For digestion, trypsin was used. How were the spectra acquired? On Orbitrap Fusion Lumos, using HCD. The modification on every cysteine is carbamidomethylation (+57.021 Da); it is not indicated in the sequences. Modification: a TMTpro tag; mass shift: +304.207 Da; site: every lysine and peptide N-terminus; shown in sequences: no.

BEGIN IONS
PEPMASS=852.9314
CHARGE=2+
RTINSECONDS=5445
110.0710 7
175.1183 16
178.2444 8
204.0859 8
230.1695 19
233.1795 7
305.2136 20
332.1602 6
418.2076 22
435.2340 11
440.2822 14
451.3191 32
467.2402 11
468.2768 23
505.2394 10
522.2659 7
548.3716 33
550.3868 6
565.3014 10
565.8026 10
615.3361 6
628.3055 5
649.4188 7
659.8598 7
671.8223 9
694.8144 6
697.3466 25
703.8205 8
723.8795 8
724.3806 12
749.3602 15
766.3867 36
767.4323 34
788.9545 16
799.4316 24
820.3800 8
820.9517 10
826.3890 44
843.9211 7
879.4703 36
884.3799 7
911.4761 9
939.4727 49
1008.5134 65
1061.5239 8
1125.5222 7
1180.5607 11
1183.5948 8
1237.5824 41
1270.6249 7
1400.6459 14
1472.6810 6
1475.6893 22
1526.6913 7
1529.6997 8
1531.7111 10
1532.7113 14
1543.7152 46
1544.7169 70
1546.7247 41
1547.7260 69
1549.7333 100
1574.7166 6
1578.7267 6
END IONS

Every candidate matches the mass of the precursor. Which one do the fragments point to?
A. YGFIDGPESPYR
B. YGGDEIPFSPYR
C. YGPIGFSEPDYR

B.

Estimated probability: 99%
Marked peaks:
ion	m/z
y1	175.12
tag ion	305.21
internal PFS	332.16
y3-NH3	418.21
y3	435.23
a1	440.28
b1	468.28
y4-NH3	505.24
y4	522.27
b4	697.35
y6-NH3	749.36
y6	766.39
b5	826.39
precursor-H2O++	843.92
y7	879.47
a6	911.48
b6	939.47
y8	1008.51
y10	1180.56
b8	1183.59
y11	1237.58
b9	1270.62